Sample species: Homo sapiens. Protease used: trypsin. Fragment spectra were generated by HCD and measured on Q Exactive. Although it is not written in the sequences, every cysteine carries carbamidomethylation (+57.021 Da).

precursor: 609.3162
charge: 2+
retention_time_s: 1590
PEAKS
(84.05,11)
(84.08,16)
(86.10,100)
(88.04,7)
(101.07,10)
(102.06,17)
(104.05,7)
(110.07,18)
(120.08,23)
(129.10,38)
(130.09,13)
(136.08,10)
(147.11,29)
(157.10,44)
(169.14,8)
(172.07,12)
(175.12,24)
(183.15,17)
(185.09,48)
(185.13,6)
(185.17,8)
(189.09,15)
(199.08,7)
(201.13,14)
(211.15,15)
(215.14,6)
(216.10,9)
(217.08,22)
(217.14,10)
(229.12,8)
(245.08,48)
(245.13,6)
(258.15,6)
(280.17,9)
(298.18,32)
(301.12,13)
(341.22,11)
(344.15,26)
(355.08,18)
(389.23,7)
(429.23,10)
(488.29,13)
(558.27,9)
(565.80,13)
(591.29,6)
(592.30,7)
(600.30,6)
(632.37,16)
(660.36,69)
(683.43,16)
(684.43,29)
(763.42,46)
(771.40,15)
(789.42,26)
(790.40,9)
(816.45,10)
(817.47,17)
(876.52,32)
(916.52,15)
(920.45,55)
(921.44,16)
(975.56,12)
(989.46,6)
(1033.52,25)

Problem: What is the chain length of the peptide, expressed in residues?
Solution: Residue count: 11.

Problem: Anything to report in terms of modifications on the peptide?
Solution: No modifications to list.

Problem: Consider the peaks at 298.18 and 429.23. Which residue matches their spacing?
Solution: The match is methionine (M): gap 131.05, residue mass 131.04.

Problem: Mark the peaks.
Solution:
84.05	imm(E-H2O)
84.08	imm(K-NH3)
86.10	imm(L/I)
102.06	imm(E)
104.05	imm(M)
129.10	y1-H2O
130.09	y1-NH3
147.11	y1
157.10	a2
185.09	b2
258.15	y2-H2O
280.17	b3-H2O
298.18	b3
389.23	y3
429.23	b4
558.27	b5
565.80	y10^2+
600.30	p-H2O^2+
660.36	y6
771.40	y7-H2O
789.42	y7
920.45	y8
1033.52	y9

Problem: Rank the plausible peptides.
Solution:
1. SPLMEPSSIEK, near certain, 99%

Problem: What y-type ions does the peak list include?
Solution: y1, y3, y6, y7, y8, y9 and y10.